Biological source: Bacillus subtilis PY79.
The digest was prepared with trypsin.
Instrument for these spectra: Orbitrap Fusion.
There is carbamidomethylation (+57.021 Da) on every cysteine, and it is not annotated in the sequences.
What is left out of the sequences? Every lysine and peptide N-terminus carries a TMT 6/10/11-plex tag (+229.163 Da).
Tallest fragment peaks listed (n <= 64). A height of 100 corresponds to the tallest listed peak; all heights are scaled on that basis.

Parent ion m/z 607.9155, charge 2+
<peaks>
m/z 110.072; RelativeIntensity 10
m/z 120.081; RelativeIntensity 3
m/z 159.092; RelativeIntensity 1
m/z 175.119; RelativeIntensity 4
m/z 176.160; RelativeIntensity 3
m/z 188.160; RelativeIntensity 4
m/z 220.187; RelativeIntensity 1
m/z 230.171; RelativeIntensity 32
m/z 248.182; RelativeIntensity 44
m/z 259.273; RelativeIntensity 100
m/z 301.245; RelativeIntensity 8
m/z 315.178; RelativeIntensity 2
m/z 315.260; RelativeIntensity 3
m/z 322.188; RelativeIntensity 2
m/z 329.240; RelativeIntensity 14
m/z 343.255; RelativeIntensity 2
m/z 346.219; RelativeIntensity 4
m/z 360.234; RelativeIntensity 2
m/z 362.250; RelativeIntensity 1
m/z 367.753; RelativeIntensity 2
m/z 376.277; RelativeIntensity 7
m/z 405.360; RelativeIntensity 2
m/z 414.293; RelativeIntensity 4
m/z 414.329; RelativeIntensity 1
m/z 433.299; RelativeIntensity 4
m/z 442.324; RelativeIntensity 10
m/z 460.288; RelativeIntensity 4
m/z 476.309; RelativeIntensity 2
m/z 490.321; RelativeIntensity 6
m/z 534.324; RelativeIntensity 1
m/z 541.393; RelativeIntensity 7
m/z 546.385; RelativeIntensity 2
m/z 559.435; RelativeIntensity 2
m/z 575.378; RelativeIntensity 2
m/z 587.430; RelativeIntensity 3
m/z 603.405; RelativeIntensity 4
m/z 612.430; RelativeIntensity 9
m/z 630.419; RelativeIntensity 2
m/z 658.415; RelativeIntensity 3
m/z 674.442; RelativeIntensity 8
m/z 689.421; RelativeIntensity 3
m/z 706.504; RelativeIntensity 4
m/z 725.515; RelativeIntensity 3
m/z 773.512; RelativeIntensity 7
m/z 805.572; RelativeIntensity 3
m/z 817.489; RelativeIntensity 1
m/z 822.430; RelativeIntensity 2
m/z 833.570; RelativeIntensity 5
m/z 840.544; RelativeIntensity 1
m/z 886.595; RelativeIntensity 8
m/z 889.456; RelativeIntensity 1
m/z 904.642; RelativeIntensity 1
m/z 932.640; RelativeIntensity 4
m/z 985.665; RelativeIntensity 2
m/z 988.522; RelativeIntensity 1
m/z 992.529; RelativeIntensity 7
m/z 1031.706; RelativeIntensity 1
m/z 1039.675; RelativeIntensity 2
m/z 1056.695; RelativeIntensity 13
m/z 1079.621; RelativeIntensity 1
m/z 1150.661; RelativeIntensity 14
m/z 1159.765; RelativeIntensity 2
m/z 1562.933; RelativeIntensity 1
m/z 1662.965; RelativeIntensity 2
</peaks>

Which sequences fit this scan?
VIVAINK, very strong, 99%

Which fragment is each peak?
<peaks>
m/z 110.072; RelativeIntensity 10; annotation unassigned
m/z 120.081; RelativeIntensity 3; annotation unassigned
m/z 159.092; RelativeIntensity 1; annotation unassigned
m/z 175.119; RelativeIntensity 4; annotation unassigned
m/z 176.160; RelativeIntensity 3; annotation unassigned
m/z 188.160; RelativeIntensity 4; annotation unassigned
m/z 220.187; RelativeIntensity 1; annotation unassigned
m/z 230.171; RelativeIntensity 32; annotation tag ion
m/z 248.182; RelativeIntensity 44; annotation unassigned
m/z 259.273; RelativeIntensity 100; annotation unassigned
m/z 301.245; RelativeIntensity 8; annotation a1
m/z 315.178; RelativeIntensity 2; annotation unassigned
m/z 315.260; RelativeIntensity 3; annotation unassigned
m/z 322.188; RelativeIntensity 2; annotation unassigned
m/z 329.240; RelativeIntensity 14; annotation b1
m/z 343.255; RelativeIntensity 2; annotation unassigned
m/z 346.219; RelativeIntensity 4; annotation unassigned
m/z 360.234; RelativeIntensity 2; annotation unassigned
m/z 362.250; RelativeIntensity 1; annotation unassigned
m/z 367.753; RelativeIntensity 2; annotation unassigned
m/z 376.277; RelativeIntensity 7; annotation y1
m/z 405.360; RelativeIntensity 2; annotation unassigned
m/z 414.293; RelativeIntensity 4; annotation unassigned
m/z 414.329; RelativeIntensity 1; annotation a2
m/z 433.299; RelativeIntensity 4; annotation unassigned
m/z 442.324; RelativeIntensity 10; annotation b2
m/z 460.288; RelativeIntensity 4; annotation unassigned
m/z 476.309; RelativeIntensity 2; annotation unassigned
m/z 490.321; RelativeIntensity 6; annotation y2
m/z 534.324; RelativeIntensity 1; annotation unassigned
m/z 541.393; RelativeIntensity 7; annotation b3
m/z 546.385; RelativeIntensity 2; annotation unassigned
m/z 559.435; RelativeIntensity 2; annotation unassigned
m/z 575.378; RelativeIntensity 2; annotation unassigned
m/z 587.430; RelativeIntensity 3; annotation unassigned
m/z 603.405; RelativeIntensity 4; annotation y3
m/z 612.430; RelativeIntensity 9; annotation b4
m/z 630.419; RelativeIntensity 2; annotation unassigned
m/z 658.415; RelativeIntensity 3; annotation unassigned
m/z 674.442; RelativeIntensity 8; annotation y4
m/z 689.421; RelativeIntensity 3; annotation unassigned
m/z 706.504; RelativeIntensity 4; annotation unassigned
m/z 725.515; RelativeIntensity 3; annotation b5
m/z 773.512; RelativeIntensity 7; annotation y5
m/z 805.572; RelativeIntensity 3; annotation unassigned
m/z 817.489; RelativeIntensity 1; annotation unassigned
m/z 822.430; RelativeIntensity 2; annotation unassigned
m/z 833.570; RelativeIntensity 5; annotation unassigned
m/z 840.544; RelativeIntensity 1; annotation unassigned
m/z 886.595; RelativeIntensity 8; annotation y6
m/z 889.456; RelativeIntensity 1; annotation unassigned
m/z 904.642; RelativeIntensity 1; annotation unassigned
m/z 932.640; RelativeIntensity 4; annotation unassigned
m/z 985.665; RelativeIntensity 2; annotation unassigned
m/z 988.522; RelativeIntensity 1; annotation unassigned
m/z 992.529; RelativeIntensity 7; annotation unassigned
m/z 1031.706; RelativeIntensity 1; annotation unassigned
m/z 1039.675; RelativeIntensity 2; annotation unassigned
m/z 1056.695; RelativeIntensity 13; annotation unassigned
m/z 1079.621; RelativeIntensity 1; annotation unassigned
m/z 1150.661; RelativeIntensity 14; annotation unassigned
m/z 1159.765; RelativeIntensity 2; annotation unassigned
m/z 1562.933; RelativeIntensity 1; annotation unassigned
m/z 1662.965; RelativeIntensity 2; annotation unassigned
</peaks>